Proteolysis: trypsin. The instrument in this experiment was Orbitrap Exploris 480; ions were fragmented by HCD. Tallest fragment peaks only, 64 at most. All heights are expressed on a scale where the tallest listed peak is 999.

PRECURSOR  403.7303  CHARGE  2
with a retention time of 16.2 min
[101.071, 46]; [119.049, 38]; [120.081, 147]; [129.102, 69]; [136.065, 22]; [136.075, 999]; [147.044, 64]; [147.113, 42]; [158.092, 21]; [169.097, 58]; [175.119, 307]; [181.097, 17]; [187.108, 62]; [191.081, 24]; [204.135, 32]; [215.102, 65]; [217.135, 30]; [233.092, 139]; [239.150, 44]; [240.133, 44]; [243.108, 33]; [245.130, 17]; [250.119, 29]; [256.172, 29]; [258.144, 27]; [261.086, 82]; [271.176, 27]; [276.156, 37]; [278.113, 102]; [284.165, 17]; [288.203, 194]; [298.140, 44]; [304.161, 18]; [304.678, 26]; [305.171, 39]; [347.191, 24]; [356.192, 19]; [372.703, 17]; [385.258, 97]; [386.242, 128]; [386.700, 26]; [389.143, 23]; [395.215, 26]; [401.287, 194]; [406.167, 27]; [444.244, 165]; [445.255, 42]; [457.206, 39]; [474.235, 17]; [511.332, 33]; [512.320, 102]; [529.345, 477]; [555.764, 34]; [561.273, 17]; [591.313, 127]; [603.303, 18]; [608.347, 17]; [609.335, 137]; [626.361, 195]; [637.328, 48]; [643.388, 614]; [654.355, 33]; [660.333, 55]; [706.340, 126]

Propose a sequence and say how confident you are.
NYGALLR [fairly high, 85%] / YNGALLR [very low, 10%]
The peaks leave doubt about the order of one residue pair.

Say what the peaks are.
175.119 = y1; 288.203 = y2; 401.287 = y3; 529.345 = y5; 278.113 = b2; 158.092 = y1-NH3; 271.176 = y2-NH3; 512.320 = y5-NH3; 261.086 = b2-NH3; 389.143 = b4-NH3; 250.119 = a2; 395.215 = prec-NH3++; 136.075 = immonium Y
Likely co-fragmented peptide: VDFPAEK/2 at m/z 403.21, with 147.113 = y1; 215.102 = b2; 276.156 = y2; 347.191 = y3; 444.244 = y4; 591.313 = y5; 706.340 = y6